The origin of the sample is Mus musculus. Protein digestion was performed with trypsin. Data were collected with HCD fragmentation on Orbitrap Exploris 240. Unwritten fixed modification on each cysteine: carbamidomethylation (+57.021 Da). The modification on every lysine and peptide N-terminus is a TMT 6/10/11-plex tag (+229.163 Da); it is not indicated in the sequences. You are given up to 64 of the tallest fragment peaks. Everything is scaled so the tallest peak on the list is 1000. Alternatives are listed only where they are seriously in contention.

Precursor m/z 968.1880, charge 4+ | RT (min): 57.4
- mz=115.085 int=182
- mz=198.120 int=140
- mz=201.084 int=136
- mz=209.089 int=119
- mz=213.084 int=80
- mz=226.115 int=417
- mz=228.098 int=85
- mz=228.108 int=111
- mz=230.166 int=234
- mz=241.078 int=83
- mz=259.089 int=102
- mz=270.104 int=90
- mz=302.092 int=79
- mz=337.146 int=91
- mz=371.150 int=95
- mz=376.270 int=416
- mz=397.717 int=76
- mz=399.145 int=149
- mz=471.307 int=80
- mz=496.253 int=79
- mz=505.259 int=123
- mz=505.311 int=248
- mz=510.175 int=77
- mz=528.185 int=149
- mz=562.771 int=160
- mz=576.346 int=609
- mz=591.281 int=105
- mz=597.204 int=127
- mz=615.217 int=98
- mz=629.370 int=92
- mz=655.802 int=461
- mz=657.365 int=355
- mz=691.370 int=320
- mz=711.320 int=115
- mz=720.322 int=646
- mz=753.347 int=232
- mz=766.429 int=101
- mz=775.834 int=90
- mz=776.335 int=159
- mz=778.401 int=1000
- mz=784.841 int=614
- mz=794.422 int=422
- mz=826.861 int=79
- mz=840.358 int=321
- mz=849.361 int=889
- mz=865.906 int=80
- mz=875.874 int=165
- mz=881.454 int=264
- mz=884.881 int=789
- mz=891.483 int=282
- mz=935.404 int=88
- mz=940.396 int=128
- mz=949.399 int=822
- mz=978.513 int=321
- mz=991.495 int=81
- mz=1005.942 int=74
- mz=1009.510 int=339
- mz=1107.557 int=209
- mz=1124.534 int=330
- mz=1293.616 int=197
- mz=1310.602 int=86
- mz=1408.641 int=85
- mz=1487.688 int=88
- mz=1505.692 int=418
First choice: LQGEHSQN(deam)GEEEEAEIQPQPDGEESISDAEK picked at isotope +1
Match probability: 85%
Other contenders: none found
Mods: deamidation on N8
Elemental formula: C154[13C]8H252N40[15N]2O67
Monoisotopic mass: 3867.7812 Da
Explained intensity: 93%
Cleavages seen: 26 of 30
Order not fixed by the main ion series: L1-Q2, G3-E4, P18-Q19, G22-E23
Fragment matches:
376.270,y1
505.311,y2
576.346,y3
691.370,y4
778.401,y5
891.483,y6
978.513,y7
1107.557,y8
1293.616,y10
1408.641,y11
1505.692,y12
753.347,y12²⁺
865.906,y14²⁺
471.307,b2
657.365,b4
794.422,b5
397.717,b5²⁺
881.454,b6
1009.510,b7
505.259,b7²⁺
1124.534,b8
562.771,b8²⁺
591.281,b9²⁺
1310.602,b10
655.802,b10²⁺
720.322,b11²⁺
784.841,b12²⁺
849.361,b13²⁺
884.881,b14²⁺
949.399,b15²⁺
1005.942,b16²⁺
1487.688,y12-H2O
991.495,b7-H2O
496.253,b7-H2O²⁺
711.320,b11-H2O²⁺
775.834,b12-H2O²⁺
776.335,b12-NH3²⁺
840.358,b13-H2O²⁺
875.874,b14-H2O²⁺
940.396,b15-H2O²⁺
629.370,a4
766.429,a5
198.120,int(QP-CO)
201.084,int(EA)
213.084,int(PD)
226.115,int(QP)
241.078,int(EE-H2O)
259.089,int(EE)
270.104,int(PDG)
302.092,int(N(deam)GE)
399.145,int(PDGE)
528.185,int(PDGEE)
615.217,int(PDGEES)
230.166,intact tag